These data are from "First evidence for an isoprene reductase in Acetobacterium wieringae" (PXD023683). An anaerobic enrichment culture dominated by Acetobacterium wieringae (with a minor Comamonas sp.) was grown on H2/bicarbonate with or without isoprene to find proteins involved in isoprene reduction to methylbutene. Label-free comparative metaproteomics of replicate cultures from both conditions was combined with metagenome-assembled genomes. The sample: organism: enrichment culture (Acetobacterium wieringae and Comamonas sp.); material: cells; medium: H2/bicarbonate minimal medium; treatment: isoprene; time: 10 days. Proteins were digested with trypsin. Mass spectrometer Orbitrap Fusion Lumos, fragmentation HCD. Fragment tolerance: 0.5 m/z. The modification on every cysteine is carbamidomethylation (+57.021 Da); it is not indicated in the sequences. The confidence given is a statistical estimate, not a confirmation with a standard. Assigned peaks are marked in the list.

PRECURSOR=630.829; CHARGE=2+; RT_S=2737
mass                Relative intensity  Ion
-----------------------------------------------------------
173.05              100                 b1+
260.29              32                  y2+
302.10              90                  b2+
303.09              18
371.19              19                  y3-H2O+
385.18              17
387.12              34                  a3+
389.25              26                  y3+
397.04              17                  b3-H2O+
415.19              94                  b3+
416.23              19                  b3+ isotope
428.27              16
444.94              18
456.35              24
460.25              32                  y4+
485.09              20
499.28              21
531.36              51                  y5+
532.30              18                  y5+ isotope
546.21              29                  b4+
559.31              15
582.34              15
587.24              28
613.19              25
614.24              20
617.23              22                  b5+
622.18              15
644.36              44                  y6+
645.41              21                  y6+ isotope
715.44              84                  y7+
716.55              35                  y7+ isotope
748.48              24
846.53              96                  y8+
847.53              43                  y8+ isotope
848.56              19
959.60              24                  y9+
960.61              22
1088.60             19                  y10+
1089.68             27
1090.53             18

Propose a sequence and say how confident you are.
(+43.01)-EELMAIAAELK (85%)